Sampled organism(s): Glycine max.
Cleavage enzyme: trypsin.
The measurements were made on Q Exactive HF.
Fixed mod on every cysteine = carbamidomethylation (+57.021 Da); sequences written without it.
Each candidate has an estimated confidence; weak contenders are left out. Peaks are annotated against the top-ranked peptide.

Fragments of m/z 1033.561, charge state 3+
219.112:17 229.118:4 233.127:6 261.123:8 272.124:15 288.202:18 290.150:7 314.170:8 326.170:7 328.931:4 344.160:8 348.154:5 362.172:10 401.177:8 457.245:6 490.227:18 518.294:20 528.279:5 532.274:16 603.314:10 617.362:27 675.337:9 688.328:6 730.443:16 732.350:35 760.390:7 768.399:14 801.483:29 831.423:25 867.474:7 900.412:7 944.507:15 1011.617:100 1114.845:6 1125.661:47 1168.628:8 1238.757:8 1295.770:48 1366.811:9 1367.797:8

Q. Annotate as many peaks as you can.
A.
- 288.202: y2
- 518.294: y4
- 617.362: y5
- 730.443: y6
- 801.483: y7
- 1011.617: y9
- 1125.661: y10
- 1238.757: y11
- 1295.770: y12
- 1366.811: y13
- 219.112: b2
- 290.150: b3
- 490.227: b5
- 603.314: b6
- 732.350: b7
- 831.423: b8
- 944.507: b9
- 401.177: b4-18
- 229.118: internal EV
- 233.127: internal PY-28
- 261.123: internal PY
- 272.124: internal AEA
- 314.170: internal EAL
- 344.160: internal PYT-18
- 348.154: internal FAE
- 362.172: internal PYT
- 675.337: internal PYTLAE

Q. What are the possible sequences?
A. {"AFAEALEVIPYTLAENAGLNPIAIVTELR": "99%"}

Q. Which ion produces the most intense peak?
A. What appears at m/z 1011.617 is y9, namely the last 9 residues (PIAIVTELR), charge 1+.

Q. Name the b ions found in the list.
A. b2, b3, b5, b6, b7, b8 and b9.